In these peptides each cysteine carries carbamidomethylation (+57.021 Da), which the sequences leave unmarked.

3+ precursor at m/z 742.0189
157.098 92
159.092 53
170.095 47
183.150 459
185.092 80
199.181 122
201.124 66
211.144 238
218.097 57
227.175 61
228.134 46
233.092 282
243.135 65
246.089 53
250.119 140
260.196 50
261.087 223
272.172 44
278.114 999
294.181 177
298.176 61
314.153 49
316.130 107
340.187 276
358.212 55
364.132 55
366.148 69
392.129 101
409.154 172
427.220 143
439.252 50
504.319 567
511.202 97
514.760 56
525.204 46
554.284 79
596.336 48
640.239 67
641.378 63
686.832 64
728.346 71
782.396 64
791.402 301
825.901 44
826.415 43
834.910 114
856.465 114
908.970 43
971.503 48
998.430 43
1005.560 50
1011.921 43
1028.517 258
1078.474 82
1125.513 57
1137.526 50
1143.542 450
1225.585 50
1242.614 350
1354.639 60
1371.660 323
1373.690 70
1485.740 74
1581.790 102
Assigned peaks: 294.181 y2 +FK, 504.319 y4 +PL, 641.378 y5 +H, 856.465 y7 +NT, 971.503 y8 +D, 1028.517 y9 +G, 514.760 y9²⁺, 1143.542 y10 +N(deam), 1242.614 y11 +V, 1371.660 y12 +E, 1581.790 y14 +PI, 791.402 y14²⁺, 834.910 y15²⁺ +S, 278.114 b2 +YN, 409.154 b3 +M, 1225.585 y11-NH3, 1354.639 y12-NH3, 782.396 y14-H2O²⁺, 825.901 y15-H2O²⁺, 261.087 b2-NH3, 392.129 b3-NH3, 250.119 a2, 157.098 int. SP-CO, 183.150 int. PI-CO, 185.092 int. SP, 211.144 int. PI, 218.097 int. NM-CO, 243.135 int. IE, 246.089 int. NM, 298.176 int. SPI, 340.187 int. PIE, 358.212 int. PLF, 366.148 int. MFS, 427.220 int. SPIE, 439.252 int. PIEV, 554.284 int. PIEVN(deam)
Best hit: YNMFSPIEVN(deam)GDNTHPLFK
Estimated confidence: confident
Mods: deamidation on N10 | Formula: C101H146N24O31S | Calculated mass: 2223.0307 Da | Precursor mass error: +1.9 ppm | Bonds covered: 13 of 18 | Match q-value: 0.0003 | Precursor neutral mass: 2223.035 Da

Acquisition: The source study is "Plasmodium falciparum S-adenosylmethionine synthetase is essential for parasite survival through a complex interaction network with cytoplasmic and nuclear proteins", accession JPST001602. The sample: organism: Plasmodium falciparum; strain: NF54; extract: streptavidin pull-down of biotinylated proteins; method: nanoLC-MS/MS Orbitrap Exploris 480 DDA positive mode. For digestion, trypsin was used. Fragmentation method: HCD.